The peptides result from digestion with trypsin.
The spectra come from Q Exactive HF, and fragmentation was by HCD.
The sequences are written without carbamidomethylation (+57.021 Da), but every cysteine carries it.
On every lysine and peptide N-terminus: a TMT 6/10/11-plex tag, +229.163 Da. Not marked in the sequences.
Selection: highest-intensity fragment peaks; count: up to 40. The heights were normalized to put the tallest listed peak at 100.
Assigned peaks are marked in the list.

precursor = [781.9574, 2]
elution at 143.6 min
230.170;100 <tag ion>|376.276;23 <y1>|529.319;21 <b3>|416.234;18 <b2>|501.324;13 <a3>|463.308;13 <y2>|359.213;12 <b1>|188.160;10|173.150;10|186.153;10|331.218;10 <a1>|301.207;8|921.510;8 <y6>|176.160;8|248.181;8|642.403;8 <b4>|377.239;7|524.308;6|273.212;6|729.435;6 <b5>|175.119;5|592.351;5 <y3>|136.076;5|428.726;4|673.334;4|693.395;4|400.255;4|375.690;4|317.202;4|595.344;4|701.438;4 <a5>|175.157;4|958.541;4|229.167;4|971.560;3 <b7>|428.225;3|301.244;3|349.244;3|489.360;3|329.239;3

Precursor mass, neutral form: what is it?
First m/z − 1.00728, then × 2: 1561.900 Da.

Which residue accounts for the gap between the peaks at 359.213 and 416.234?
gap=57.021; residue=glycine (G); residue mass=57.021

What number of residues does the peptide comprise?
A total of 10 residues.

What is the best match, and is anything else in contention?
EGLISLEESK, 0.99